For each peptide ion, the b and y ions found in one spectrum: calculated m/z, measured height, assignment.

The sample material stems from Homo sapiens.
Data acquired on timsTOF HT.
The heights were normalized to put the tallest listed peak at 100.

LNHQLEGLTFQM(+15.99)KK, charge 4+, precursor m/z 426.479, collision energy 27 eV
798.418/100 [y6]
493.252/69 [b4]
422.243/58 [y3]
697.370/44 [y5]
365.193/40 [b3]

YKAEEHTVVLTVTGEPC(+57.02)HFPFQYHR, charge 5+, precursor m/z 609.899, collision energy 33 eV
838.375/100 [y13²⁺]
694.819/48 [y10²⁺]
603.300/46 [y4]
479.735/42 [b8²⁺]
1291.579/42 [y9]
529.269/39 [b9²⁺]
379.677/33 [b6²⁺]
859.394/28 [b7]
787.852/27 [y12²⁺]
585.811/23 [b10²⁺]
750.368/21 [y5]
994.489/19 [y7]
475.241/19 [y3]
847.421/19 [y6]
1131.548/19 [y8]

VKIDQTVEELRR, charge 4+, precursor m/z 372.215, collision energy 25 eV
457.253/100 [b8²⁺]
401.233/77 [y6²⁺]
351.698/72 [y5²⁺]
573.299/65 [y9²⁺]
515.786/59 [y8²⁺]
584.340/55 [b5]
222.656/42 [y3²⁺]
629.841/42 [y10²⁺]
902.505/32 [y7]
451.756/29 [y7²⁺]
685.388/28 [b6]
702.389/26 [y5]
573.347/20 [y4]

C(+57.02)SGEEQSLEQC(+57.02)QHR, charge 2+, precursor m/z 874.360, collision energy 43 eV
1057.484/100 [y8]
778.267/79 [b7]
600.267/72 [y4]
305.091/62 [b3]
440.236/58 [y3]
434.134/56 [b4]
563.177/56 [b5]
857.368/53 [y6]
970.452/52 [y7]
691.235/51 [b6]
891.351/48 [b8]
1185.543/41 [y9]
1500.650/39 [y12]
1020.394/37 [b9]
728.326/32 [y5]
1148.452/30 [b10]

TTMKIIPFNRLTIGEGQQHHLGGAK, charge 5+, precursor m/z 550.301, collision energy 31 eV
666.344/100 [y13²⁺]
982.016/85 [y18²⁺]
582.336/74 [y6]
908.482/54 [y17²⁺]
1161.576/43 [y11]
462.238/40 [b4]
516.770/36 [y10²⁺]
332.193/34 [y4]
445.277/34 [y5]
719.395/34 [y7]
688.406/26 [b6]
575.322/20 [b5]